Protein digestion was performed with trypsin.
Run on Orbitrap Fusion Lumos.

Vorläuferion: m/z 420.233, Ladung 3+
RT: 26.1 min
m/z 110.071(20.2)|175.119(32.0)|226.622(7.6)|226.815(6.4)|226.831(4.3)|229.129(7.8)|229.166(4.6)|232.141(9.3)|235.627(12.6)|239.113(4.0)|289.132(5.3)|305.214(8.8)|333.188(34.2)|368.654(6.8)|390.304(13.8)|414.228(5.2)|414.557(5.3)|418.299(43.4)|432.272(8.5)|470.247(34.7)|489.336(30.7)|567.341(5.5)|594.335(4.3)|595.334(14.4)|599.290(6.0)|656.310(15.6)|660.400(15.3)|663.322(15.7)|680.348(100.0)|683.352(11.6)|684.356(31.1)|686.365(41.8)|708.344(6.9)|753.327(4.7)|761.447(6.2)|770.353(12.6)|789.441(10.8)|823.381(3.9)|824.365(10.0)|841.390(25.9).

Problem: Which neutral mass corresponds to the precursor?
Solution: 1257.677 Da, from (m/z − 1.00728) × 3.

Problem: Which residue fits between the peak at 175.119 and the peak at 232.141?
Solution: With a residue mass of 57.021, glycine (G) matches the gap of 57.022.

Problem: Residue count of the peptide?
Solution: Its length is 9 residues.

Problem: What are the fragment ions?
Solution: 175.119 [y1]; 232.141 [y2]; 333.188 [y3]; 470.247 [y4]; 235.627 [y4(2+)]; 599.290 [y5]; 656.310 [y6]; 770.353 [y7]; 841.390 [y8]; 418.299 [b1]; 489.336 [b2]; 660.400 [b4]; 789.441 [b5]; 226.622 [y4-H2O(2+)]; 753.327 [y7-NH3]; 823.381 [y8-H2O]; 824.365 [y8-NH3]; 390.304 [a1]; 761.447 [a5]; 414.228 [parent-H2O(3+)]; 414.557 [parent-NH3(3+)]; 239.113 [int HT]; 110.071 [imm H]; 305.214 [whole tag]

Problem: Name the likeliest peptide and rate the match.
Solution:
1. [TMTpro]-IANGEHTGR (0.99)

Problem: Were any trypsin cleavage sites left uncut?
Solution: No, none.

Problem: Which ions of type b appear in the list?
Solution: b1, b2, b4 and b5.